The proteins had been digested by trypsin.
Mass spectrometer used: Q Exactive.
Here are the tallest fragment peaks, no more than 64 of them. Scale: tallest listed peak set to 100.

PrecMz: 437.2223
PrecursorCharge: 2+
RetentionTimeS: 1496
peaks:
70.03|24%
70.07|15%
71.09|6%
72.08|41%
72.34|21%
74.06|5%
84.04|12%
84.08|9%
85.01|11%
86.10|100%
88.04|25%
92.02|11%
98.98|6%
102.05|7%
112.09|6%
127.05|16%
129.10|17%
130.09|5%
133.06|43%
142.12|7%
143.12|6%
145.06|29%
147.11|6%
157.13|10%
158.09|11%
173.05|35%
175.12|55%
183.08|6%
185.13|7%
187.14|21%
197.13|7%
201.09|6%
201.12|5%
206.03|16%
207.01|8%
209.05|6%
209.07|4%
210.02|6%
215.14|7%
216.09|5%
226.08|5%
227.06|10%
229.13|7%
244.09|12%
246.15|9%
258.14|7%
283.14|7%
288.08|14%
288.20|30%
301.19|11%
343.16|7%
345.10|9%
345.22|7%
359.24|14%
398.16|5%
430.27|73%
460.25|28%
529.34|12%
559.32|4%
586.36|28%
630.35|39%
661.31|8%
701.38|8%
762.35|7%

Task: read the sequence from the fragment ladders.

Neutral mass 872.430 Da (precursor m/z 437.2223, 2+).

y ions: C-terminus first, starting mass water plus a proton (19.018):
y1 175.12: +156.10 = R
y2 246.15: +71.03 = A
y3 359.24: +113.09 = L/I
y4 430.27: +71.03 = A
y5 529.34: +99.07 = V
y6 586.36: +57.02 = G
y7 701.38: +115.02 = D
The whole peptide (MH+) lies 172.06 above the last y ion, matching a gap, perhaps D + G

We read the b series from the N-terminus, starting from a proton (1.007):
b2 173.05: +172.04 = a gap, perhaps D + G
b3 288.08: +115.03 = D
b4 345.10: +57.02 = G

Sequence with mass gaps: [gap 172.04]DGVALAR. Leu and Ile weigh the same, so both are written L.

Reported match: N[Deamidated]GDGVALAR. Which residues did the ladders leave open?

N[Deamidated]G weighs 172.048, for the gap of 172.04.
Its calculated mass is 872.435 Da, and the precursor gives 872.430.

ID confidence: high
Peak annotations:
mz,ion
72.08,immonium V
86.10,immonium L/I
88.04,a1
112.09,immonium R-NH3
145.06,a2
157.13,internal AL-CO
158.09,y1-NH3
173.05,b2
175.12,y1
185.13,internal AL
229.13,y2-NH3
246.15,y2
288.08,b3
343.16,internal DGVA
345.10,b4
359.24,y3
430.27,y4
529.34,y5
586.36,y6
701.38,y7